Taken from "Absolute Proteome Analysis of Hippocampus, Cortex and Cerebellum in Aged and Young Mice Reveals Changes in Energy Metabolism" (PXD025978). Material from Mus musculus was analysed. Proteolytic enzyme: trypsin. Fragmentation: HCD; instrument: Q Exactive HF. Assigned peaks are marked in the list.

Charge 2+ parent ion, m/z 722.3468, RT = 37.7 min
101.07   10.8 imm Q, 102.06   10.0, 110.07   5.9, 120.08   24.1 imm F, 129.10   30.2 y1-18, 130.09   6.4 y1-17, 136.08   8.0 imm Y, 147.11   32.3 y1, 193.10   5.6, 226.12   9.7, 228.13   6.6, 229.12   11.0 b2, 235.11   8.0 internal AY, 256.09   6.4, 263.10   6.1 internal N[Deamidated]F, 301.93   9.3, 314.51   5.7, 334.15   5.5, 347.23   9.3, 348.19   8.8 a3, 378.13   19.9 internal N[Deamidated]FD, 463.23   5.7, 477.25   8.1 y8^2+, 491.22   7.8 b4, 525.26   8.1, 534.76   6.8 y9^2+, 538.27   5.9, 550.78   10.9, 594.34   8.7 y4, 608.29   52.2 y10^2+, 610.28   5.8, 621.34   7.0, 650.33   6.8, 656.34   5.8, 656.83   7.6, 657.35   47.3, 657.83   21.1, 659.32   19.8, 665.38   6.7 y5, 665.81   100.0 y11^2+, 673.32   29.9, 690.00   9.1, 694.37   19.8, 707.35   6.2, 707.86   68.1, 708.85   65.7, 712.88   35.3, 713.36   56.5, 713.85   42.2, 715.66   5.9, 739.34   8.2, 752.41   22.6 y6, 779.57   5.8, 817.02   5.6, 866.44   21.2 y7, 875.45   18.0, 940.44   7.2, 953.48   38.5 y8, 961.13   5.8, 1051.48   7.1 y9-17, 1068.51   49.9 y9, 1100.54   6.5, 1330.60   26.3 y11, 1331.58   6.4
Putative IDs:
  IN[Deamidated]FDSNSAYRQK 99%
Elemental formula: C62H94N18O22 | Calculated mass: 1442.6790 Da | Precursor mass error: +0.0 ppm | Share of listed intensity explained: 45% | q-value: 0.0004 | Protein: Succinate--CoA ligase [ADP-forming] subunit beta, mitochondrial (Sucla2, Q9Z2I9) | Measured neutral mass: 1442.679 Da | Residues whose order the peaks leave open: Y9-Q11